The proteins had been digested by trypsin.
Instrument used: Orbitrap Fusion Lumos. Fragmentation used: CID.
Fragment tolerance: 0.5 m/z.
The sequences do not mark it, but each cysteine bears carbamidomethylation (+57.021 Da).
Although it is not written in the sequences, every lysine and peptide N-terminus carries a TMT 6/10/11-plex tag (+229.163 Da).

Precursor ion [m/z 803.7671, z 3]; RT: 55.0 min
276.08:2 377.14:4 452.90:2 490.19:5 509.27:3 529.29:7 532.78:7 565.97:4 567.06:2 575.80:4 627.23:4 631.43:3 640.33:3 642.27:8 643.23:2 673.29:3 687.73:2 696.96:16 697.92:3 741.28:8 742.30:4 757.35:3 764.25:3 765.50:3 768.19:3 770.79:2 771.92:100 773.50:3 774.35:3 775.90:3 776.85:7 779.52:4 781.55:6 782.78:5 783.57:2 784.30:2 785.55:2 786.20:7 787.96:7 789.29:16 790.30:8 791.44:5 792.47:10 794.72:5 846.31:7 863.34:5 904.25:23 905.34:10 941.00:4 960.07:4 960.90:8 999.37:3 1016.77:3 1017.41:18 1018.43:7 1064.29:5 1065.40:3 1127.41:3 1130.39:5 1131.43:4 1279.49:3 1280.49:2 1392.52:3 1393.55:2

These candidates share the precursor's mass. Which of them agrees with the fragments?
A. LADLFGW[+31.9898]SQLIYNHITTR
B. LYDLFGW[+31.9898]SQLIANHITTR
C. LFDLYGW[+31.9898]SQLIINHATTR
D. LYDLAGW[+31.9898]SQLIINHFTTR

Answer: A

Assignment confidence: 90%
Fragment annotation:
  904.25 y7
  1017.41 y8
  696.96 b10^2+
  789.29 b5
  905.34 y7 M+1
  741.28 y6
  642.27 b4
  790.30 b5 M+1
  1018.43 y8 M+1
  529.29 b3
  846.31 b6
  490.19 y4
  1130.39 y9
  377.14 y3
  627.23 y5
  1131.43 y9 M+1
  742.30 y6 M+1
  941.00 y15^2+
  1279.49 b9
  1392.52 b10
  673.29 y11^2+
  999.37 y8-H2O
  640.33 b9^2+
  276.08 y2
  1280.49 b9 M+1
  643.23 b4 M+1
  1393.55 b10 M+1